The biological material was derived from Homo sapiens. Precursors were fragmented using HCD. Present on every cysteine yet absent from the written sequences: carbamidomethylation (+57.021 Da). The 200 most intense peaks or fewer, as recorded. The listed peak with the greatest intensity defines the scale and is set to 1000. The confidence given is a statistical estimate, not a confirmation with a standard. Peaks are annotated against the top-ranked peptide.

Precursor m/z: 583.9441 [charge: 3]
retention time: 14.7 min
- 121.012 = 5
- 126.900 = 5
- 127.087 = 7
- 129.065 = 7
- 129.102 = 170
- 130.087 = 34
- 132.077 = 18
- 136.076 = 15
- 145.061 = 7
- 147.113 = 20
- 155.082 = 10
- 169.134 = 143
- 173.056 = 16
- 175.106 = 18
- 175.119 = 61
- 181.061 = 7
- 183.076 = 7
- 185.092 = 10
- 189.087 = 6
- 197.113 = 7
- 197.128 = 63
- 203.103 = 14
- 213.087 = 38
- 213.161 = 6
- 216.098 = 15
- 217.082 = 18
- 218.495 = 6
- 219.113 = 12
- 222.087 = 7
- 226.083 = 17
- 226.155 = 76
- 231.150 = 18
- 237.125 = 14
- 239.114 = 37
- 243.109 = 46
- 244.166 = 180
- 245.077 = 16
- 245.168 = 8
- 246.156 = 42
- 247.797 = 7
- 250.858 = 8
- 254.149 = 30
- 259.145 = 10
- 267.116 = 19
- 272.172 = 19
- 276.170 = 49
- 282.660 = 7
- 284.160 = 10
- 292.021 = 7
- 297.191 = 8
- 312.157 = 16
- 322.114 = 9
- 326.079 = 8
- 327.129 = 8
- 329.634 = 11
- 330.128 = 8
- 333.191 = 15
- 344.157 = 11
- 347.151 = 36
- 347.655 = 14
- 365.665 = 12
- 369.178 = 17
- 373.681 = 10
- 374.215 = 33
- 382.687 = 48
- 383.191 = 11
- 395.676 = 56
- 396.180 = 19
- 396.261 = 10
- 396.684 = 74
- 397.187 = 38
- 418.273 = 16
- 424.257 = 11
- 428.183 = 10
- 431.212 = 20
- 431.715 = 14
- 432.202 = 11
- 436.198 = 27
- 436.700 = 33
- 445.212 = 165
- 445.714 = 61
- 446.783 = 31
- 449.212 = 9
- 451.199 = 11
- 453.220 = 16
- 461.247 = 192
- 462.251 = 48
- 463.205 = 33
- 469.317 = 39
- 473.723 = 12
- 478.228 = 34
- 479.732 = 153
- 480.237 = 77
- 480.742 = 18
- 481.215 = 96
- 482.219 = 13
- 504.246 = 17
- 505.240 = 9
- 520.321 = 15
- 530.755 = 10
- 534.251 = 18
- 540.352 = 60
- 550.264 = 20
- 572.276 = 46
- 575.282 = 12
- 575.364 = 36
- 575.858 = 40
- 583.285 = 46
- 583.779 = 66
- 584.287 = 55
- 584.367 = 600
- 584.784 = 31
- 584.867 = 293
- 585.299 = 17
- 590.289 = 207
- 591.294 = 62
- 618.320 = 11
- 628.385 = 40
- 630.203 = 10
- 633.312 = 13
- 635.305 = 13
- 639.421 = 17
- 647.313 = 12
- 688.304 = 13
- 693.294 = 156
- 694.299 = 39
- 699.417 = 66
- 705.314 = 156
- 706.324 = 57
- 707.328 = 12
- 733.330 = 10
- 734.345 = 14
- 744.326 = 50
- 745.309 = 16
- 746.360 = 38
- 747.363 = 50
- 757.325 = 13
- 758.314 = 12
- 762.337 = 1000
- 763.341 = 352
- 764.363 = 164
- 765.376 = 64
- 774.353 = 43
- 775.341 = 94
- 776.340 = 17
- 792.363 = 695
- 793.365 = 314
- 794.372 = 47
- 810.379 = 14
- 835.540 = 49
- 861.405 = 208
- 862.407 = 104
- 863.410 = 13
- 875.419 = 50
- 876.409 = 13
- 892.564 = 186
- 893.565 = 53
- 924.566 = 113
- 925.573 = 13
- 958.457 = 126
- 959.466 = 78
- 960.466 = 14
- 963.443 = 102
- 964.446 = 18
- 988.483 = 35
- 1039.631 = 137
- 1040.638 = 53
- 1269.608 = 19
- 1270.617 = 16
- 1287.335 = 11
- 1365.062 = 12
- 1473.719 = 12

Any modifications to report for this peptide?
Negative.

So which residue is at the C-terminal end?
It is arginine (R).

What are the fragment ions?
{"145.061": "internal GD-CO", "169.134": "internal VP-CO", "173.056": "internal GD", "175.119": "y1", "185.092": "internal PD-CO", "189.087": "internal ES-CO", "197.128": "internal VP", "213.087": "internal PD", "216.098": "internal SQ", "217.082": "internal ES", "226.083": "b2-NH3", "239.114": "internal TH", "243.109": "b2", "245.077": "internal DE", "246.156": "y2", "254.149": "internal PVG", "312.157": "internal PDV", "327.129": "b3-NH3", "344.157": "b3", "347.151": "b6 2+", "347.655": "b6 2+ 13C", "369.178": "internal PVGD", "374.215": "y3", "396.684": "b7 2+", "397.187": "b7 2+ 13C", "436.700": "b8-NH3 2+", "445.212": "b8 2+", "445.714": "b8 2+ 13C", "449.212": "internal HPDV", "453.220": "a4", "461.247": "y4", "462.251": "y4 13C", "463.205": "b4-H2O", "479.732": "y9 2+", "480.237": "y9 2+ 13C", "480.742": "y9 2+ 13C2", "481.215": "b4", "482.219": "b4 13C", "572.276": "y5-H2O", "590.289": "y5", "591.294": "y5 13C", "635.305": "y12 2+", "693.294": "b6", "694.299": "b6 13C", "705.314": "y6", "706.324": "y6 13C", "707.328": "y6 13C2", "744.326": "y7-H2O", "745.309": "y7-NH3", "762.337": "y7", "763.341": "y7 13C", "764.363": "a7", "774.353": "b7-H2O", "775.341": "b7-NH3", "776.340": "b7-NH3 13C", "792.363": "b7", "793.365": "b7 13C", "794.372": "b7 13C2", "861.405": "y8", "862.407": "y8 13C", "863.410": "y8 13C2", "958.457": "y9", "959.466": "y9 13C", "960.466": "y9 13C2", "988.483": "b9", "1269.608": "y12", "1270.617": "y12 13C"}

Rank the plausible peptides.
{"NQTHPDVPVGDESQAR": 0.99}